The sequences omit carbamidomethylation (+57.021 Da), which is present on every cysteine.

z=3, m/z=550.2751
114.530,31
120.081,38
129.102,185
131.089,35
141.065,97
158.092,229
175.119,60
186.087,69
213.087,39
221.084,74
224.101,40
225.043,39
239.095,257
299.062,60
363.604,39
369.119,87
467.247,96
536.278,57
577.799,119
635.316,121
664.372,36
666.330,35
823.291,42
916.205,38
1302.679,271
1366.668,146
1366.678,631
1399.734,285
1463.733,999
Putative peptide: NAPPDFQNTKLM[+15.9949]TR (very high, 99%)
Bond coverage: 7 of 13; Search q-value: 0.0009; Precursor neutral mass: 1647.803 Da; Stretches of unproven order: N1-A2, F6-T9, L11-T13
Fragment annotation: 120.08: imm(F), 158.09: a2+, 175.12: y1+, 186.09: b2+, 213.09: internal PD, 536.28: y4+, 577.80: y9++, 635.32: y10++, 664.37: y5+, 1302.68: y11-CH4SO+, 1366.68: y11+, 1399.73: y12-CH4SO+, 1463.73: y12+

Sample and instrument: The sample derives from Arabidopsis thaliana. The proteins were cleaved with trypsin. Spectrometer: Q Exactive. Fragment peaks have been charge-reduced to 1+ wherever their charge could be determined.